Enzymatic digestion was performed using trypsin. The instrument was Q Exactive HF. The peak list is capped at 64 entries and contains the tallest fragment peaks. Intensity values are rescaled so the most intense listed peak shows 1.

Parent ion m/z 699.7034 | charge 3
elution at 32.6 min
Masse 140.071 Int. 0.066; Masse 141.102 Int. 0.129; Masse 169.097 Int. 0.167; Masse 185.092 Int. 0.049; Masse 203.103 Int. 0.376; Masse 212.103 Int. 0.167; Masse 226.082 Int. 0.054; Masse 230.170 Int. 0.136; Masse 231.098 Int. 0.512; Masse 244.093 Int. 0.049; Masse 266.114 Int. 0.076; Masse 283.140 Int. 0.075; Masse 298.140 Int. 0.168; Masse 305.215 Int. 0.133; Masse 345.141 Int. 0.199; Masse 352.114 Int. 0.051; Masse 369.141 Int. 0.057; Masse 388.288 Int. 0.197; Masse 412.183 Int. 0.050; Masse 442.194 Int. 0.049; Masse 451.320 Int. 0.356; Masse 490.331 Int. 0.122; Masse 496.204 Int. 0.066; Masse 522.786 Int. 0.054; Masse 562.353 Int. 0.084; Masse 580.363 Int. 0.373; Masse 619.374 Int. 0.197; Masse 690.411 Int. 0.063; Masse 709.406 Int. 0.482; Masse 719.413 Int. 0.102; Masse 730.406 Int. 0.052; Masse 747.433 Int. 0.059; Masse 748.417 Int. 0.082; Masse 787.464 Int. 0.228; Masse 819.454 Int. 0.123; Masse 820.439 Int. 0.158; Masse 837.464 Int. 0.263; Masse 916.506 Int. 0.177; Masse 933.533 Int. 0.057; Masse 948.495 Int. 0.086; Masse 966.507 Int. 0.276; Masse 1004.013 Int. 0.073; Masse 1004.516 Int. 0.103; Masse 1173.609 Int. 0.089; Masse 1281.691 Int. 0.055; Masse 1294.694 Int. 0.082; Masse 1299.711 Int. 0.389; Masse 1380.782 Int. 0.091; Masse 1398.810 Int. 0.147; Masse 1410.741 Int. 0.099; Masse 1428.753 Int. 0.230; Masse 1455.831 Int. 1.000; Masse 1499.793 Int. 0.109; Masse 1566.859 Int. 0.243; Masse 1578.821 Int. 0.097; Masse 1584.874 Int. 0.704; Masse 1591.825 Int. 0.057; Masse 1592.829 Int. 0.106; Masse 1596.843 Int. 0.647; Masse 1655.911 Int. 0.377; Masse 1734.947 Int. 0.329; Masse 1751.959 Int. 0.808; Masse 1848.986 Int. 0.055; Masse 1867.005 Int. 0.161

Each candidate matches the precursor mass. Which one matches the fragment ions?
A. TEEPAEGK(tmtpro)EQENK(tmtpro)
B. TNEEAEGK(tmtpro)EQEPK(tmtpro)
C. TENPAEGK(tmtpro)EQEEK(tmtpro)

Answer: C, TENPAEGK(tmtpro)EQEEK(tmtpro). Count the b and y ions that match: 3 for A, 2 for B and 13 for C.

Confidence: very high, 99%
What each peak is:
141.102,int(PA-CO)
169.097,int(PA)
203.103,a2
212.103,int(NP)
226.082,int(EN-H2O)
231.098,b2
244.093,int(EN)
283.140,int(NPA)
298.140,int(PAE)
305.215,intact tag
345.141,b3
412.183,int(ENPA)
442.194,b4
451.320,y1
490.331,int(GK(tmtpro))
496.204,b5-NH3
562.353,y2-H2O
580.363,y2
619.374,int(EGK(tmtpro))
690.411,int(K(tmtpro)EQ)
709.406,y3
719.413,y7-H2O²⁺
747.433,int(GK(tmtpro)EQ)
748.417,int(EGK(tmtpro)E)
787.464,int(PAEGK(tmtpro))
819.454,y4-H2O
820.439,y4-NH3
837.464,y4
916.506,int(PAEGK(tmtpro)E)
948.495,y5-H2O
966.507,y5
1398.810,y6
1455.831,y7
1566.859,y8-H2O
1584.874,y8
1655.911,y9
1734.947,y10-H2O
1848.986,y11-H2O
1867.005,y11